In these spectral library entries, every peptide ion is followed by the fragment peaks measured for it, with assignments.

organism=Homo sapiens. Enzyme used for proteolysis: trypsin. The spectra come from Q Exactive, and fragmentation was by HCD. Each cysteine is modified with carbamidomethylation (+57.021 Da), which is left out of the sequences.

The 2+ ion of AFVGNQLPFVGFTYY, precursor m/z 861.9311
119.0488 87
120.0808 434 immonium F
123.2295 26
136.0754 999 immonium Y
138.1510 32
165.0544 81
172.0722 37 int(GN)
177.1020 112 int(GF-CO)
182.0808 121 y1
191.1174 168 a2
205.0967 41 int(GF)
217.1331 119 int(PF-CO)
219.0513 29
219.1127 211 b2
219.1479 54
228.1341 28
231.1123 57
237.1226 360 int(TY-CO)
243.1087 62 int(NQ)
245.1282 183 int(PF)
247.1082 33 int(TY-H2O)
259.1812 41
262.1545 45
265.1172 99 int(TY)
276.1317 31
287.1731 34
288.1353 215 int(GFT-H2O)
300.1287 65 int(GNQ)
304.1637 47 int(FVG)
306.1439 136 int(GFT)
316.1999 37
344.1960 133 int(PFV)
345.1434 238 y2
345.1830 33
358.2128 31 int(LPF)
372.3634 27
387.1973 30
399.1971 62 int(VGNQ)
401.2137 56 int(PFVG)
414.2192 33
423.2018 46
449.2172 31
451.1933 37
472.2164 42 b5-NH3
489.2427 44 b5
495.2511 43
520.2896 76
548.2842 39 int(PFVGF)
600.2792 81 b6-NH3
617.3053 91 b6
618.2959 36
631.3197 113
649.3319 37 int(PFVGFT)
685.3678 75
696.3486 37
713.3627 90 b7-NH3
714.3550 41
730.3839 81 b7
854.4648 38
974.5024 31 b9
993.4659 41 y8
1163.5896 36
Match confidence: 0.99